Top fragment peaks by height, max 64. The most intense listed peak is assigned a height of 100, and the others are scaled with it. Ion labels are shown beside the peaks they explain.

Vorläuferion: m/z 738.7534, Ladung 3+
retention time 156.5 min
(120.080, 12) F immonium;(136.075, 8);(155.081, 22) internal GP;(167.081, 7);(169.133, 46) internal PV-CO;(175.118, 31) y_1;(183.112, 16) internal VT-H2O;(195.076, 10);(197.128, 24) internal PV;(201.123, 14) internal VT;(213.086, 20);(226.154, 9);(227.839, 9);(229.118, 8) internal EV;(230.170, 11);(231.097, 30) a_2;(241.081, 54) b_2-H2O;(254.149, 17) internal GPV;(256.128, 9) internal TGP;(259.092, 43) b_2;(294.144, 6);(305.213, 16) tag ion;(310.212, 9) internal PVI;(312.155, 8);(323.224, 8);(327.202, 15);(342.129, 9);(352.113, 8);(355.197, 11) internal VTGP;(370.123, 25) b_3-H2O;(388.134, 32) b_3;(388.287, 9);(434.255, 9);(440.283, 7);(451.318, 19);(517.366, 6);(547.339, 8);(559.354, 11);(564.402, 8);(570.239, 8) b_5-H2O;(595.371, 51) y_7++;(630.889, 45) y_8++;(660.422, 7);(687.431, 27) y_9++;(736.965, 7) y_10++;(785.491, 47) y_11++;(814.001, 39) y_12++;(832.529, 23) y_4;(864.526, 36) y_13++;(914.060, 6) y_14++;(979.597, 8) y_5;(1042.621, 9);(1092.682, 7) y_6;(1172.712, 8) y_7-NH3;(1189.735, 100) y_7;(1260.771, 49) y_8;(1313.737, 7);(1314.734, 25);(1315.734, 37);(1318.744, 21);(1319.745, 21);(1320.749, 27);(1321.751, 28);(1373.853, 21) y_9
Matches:
  EEEVTGPVIAPLFPQK[TMTpro]R | very strong
Elemental formula: C95[13C]7H165N23[15N]2O29; Theoretical neutral mass: 2213.2381 Da; Share of listed intensity explained: 70%; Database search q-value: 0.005; Protein: U5 small nuclear ribonucleoprotein 200 kDa helicase (SNRNP200, O75643); Position in protein: 2044-2060; Taxon: Homo sapiens; Measured neutral mass: 2213.238 Da; Residues whose order the peaks leave open: P14-K16

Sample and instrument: Sampled organism(s): Homo sapiens. Sample details: method: TMTpro 18-plex, Orbitrap HCD MS2. Enzyme used for proteolysis: trypsin. These are HCD spectra.